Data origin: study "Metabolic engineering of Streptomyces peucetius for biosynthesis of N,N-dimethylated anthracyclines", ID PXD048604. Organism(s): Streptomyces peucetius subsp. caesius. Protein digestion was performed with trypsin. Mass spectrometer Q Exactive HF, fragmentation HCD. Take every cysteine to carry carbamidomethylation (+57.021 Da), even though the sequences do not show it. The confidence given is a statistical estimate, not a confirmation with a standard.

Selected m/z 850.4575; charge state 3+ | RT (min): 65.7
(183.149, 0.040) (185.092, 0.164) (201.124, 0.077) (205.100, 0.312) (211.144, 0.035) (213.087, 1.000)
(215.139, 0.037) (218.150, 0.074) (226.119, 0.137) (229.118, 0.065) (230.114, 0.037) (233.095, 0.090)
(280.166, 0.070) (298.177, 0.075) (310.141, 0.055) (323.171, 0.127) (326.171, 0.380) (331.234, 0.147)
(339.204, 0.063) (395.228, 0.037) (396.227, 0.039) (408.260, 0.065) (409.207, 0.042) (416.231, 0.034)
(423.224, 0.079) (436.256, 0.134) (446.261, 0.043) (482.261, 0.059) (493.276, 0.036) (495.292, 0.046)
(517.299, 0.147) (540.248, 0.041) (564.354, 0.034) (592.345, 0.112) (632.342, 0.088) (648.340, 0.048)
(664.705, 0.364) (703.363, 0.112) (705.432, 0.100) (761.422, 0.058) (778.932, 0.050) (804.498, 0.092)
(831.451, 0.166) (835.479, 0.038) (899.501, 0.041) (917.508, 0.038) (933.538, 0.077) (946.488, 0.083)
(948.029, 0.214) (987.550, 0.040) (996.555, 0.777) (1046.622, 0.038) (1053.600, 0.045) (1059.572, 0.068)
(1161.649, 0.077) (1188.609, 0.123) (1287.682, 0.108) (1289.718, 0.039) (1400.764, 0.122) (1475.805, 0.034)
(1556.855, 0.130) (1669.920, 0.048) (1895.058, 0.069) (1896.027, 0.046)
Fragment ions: internal LP-CO (183.15); internal PD-CO (185.09); y2-NH3 (201.12); a2 (205.10); internal LP (211.14); internal PD (213.09); y2 (218.15); internal PQ (226.12); internal DL (229.12); b2 (233.10); internal PPQ (323.17); internal PDL (326.17); y3 (331.23); internal PQI (339.20); internal PQIG (396.23); y8++ (416.23); internal PDLP (423.22); internal LPPQ (436.26); y4 (446.26); internal PPQIG (493.28); internal PQIGV (495.29); y5 (517.30); b5-H2O (540.25); internal PPQIGV (592.35); internal PDLPPQ (648.34); y7 (703.36); y15++ (778.93); y8 (831.45); y16++ (835.48); y17++ (899.50); y9 (946.49); y18++ (948.03); y19-H2O++ (987.55); y19++ (996.56); y10 (1059.57); y11 (1188.61); y12 (1287.68); y13 (1400.76); y15 (1556.86); y18 (1895.06)
Plausible peptides:
- TMPDLPPQIGVLVELDKADADLAK - confident, 99%
Modifications: none
Chemical formula: C113H189N27O37S
Calculated mass: 2548.3458 Da
Share of listed intensity explained: 77%
Bond coverage: 17 of 23
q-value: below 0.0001
Protein match: Elongation factor Ts (tsf, A0ABY6ICE8)
Position in protein: 159-182